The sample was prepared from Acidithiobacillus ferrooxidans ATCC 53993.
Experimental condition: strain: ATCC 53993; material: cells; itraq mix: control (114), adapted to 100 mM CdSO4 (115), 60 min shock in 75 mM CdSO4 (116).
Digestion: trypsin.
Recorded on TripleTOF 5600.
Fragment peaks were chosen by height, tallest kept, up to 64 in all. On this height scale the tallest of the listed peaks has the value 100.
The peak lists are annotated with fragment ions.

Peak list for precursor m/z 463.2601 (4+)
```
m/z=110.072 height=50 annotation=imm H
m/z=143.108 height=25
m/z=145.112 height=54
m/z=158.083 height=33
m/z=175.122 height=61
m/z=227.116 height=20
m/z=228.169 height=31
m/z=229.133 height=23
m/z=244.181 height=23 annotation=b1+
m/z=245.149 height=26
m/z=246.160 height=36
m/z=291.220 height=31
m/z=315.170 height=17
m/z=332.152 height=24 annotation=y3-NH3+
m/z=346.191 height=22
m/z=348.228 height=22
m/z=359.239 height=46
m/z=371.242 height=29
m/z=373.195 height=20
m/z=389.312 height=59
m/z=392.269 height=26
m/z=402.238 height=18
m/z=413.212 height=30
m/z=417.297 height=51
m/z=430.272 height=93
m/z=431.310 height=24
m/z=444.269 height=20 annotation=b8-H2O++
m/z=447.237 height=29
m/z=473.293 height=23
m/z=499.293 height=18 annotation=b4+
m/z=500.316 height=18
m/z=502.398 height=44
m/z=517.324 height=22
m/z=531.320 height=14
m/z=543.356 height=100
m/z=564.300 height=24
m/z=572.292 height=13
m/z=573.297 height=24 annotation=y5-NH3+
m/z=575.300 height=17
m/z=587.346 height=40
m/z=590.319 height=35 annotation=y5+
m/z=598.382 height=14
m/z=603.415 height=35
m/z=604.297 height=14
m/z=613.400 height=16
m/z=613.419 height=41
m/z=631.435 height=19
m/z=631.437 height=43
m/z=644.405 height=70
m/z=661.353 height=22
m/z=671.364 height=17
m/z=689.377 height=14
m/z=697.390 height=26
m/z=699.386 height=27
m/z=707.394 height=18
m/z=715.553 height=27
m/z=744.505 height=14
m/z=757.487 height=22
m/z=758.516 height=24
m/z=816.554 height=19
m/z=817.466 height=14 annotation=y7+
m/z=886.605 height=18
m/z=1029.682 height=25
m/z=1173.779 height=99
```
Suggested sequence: (+144.10)-VPGTVVAHQQVQLSSR
Certainty: 0.90
Lower-ranked matches: none
Modifications: an iTRAQ 4-plex tag on the N-terminus
Calculated monoisotopic mass: 1849.0292 Da
Intensity explained: 10%
Backbone bonds with an ion: 4 of 15
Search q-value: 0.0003
From protein: Efflux RND transporter periplasmic adaptor subunit (DN052_08390, A0A2W1K383)
Observed mass: 1849.011 Da
Stretches of unproven order: P2-T4, V5-Q9, Q10-V11, Q12-R16